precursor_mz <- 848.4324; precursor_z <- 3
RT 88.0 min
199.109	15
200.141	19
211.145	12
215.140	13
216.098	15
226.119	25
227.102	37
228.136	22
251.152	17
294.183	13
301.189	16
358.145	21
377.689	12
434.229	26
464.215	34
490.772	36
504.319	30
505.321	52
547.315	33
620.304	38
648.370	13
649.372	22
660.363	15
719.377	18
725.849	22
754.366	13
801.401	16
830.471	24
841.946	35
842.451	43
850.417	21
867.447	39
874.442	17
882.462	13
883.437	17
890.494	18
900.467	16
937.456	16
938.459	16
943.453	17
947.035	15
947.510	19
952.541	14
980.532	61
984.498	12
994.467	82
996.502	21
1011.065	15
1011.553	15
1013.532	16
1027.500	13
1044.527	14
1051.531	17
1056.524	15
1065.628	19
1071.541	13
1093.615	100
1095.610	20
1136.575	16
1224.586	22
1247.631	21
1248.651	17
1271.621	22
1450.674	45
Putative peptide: THLRDMIILPEMVGSMVGVYN(-17.03)GK
Confidence: fair, 70%
Assigned peaks: [(1093.62, "b9+"), (994.47, "y10+"), (980.53, "b8+"), (1450.67, "y14+"), (867.45, "b7+"), (620.30, "y6+"), (227.10, "int. PE"), (490.77, "b8++"), (464.22, "y4+"), (547.32, "b9++"), (434.23, "b7++"), (725.85, "y14++"), (1224.59, "y12+"), (358.15, "int. PEM"), (850.42, "y8+"), (1065.63, "a9+"), (719.38, "y7+"), (251.15, "int. HL"), (938.46, "y9+ isotope"), (937.46, "y9+"), (660.36, "b11++"), (199.11, "int. PE-CO"), (952.54, "a8+"), (754.37, "b6+"), (211.15, "int. LP"), (377.69, "b6++")]

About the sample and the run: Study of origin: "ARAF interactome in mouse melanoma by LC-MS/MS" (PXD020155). Derived from Mus musculus. Sample conditions: strain: NRAS-mutated mouse melanoma cells; material: cultured melanoma cells; medium: HAM F-12 with 10% fetal bovine serum; extract: anti-ARAF immunoprecipitation, on-bead tryptic digest. Digest: trypsin. Data were collected with HCD fragmentation on Q Exactive HF-X.